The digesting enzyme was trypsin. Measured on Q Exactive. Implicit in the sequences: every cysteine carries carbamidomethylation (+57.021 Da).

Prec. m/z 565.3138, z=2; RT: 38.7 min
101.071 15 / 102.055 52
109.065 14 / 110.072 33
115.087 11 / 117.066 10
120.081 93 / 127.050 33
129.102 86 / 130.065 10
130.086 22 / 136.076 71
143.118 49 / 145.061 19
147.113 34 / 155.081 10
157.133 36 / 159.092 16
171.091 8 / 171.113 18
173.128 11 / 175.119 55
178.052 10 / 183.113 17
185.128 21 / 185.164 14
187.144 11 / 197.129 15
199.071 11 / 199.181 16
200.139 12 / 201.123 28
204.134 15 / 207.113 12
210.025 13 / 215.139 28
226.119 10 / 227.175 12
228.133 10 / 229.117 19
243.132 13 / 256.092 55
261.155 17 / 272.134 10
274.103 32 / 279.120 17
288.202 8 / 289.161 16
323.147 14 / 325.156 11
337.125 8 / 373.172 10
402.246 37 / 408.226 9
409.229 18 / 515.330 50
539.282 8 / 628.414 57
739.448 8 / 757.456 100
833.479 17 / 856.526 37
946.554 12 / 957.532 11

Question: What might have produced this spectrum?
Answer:
1) GSEVEILLNR | 99%

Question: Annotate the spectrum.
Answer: 102.06 imm. E | 117.07 a2 | 127.05 b2-H2O | 145.06 b2 | 175.12 y1 | 256.09 b3-H2O | 272.13 y2-NH3 | 274.10 b3 | 289.16 y2 | 373.17 b4 | 402.25 y3 | 515.33 y4 | 628.41 y5 | 739.45 y6-H2O | 757.46 y6 | 856.53 y7

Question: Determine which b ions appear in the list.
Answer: b2, b3 and b4.